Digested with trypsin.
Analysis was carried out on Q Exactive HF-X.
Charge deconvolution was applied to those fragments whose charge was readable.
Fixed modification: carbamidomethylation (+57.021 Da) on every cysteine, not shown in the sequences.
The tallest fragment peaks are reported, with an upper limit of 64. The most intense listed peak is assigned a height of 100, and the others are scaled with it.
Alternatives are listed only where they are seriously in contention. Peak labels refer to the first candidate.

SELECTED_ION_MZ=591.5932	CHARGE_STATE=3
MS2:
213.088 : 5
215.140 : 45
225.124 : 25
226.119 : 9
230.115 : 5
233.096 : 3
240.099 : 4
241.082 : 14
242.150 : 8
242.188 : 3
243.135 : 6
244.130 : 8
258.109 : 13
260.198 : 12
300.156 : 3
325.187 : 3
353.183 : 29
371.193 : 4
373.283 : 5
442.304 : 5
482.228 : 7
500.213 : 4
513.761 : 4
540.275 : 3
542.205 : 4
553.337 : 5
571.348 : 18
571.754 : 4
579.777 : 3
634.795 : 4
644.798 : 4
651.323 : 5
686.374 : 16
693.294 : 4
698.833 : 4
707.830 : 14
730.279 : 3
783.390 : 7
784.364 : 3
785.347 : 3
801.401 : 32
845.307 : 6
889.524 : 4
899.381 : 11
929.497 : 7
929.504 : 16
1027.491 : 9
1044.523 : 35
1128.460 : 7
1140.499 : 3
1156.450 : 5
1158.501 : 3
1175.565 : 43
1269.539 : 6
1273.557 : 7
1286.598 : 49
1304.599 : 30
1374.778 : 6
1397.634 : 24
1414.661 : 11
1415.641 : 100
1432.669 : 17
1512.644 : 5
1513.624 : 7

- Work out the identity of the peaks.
  y2 +IK: 260.198
y3 +L: 373.283
y4 +S[Phospho]: 540.275
y6 +DE: 784.364
y7 +D: 899.381
y9++ +DK: 571.754
y10 +M: 1273.557
b2 +EL: 243.135
b3 +Q: 371.193
y2-H2O: 242.188
y4-H3PO4: 442.304
y5-H3PO4: 571.348
y5-H2O: 651.323
y6-H3PO4: 686.374
y7-H3PO4: 801.401
y8-H3PO4: 929.497
y9-H3PO4: 1044.523
y10-H3PO4: 1175.565
y11-H3PO4: 1304.599
y11-NH3++: 693.294
y12-H3PO4: 1432.669
y12-H2O: 1512.644
y12-NH3: 1513.624
b2-H2O: 225.124
b3-H2O: 353.183
b4-H2O: 482.228
a2: 215.140
int. QE-CO: 230.115
int. QE-H2O: 240.099
int. LQ: 242.150
int. DK: 244.130
int. QE: 258.109

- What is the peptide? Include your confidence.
  ELQEMDKDDES[Phospho]LIK (prob. 99%)

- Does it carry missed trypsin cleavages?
  1, after K7.

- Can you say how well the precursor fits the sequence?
  Compared with the calculated m/z (591.5935), the error amounts to -0.5 ppm.

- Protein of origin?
  Rho GDP-dissociation inhibitor 2 (ARHGDIB, P52566), residues 34 to 47.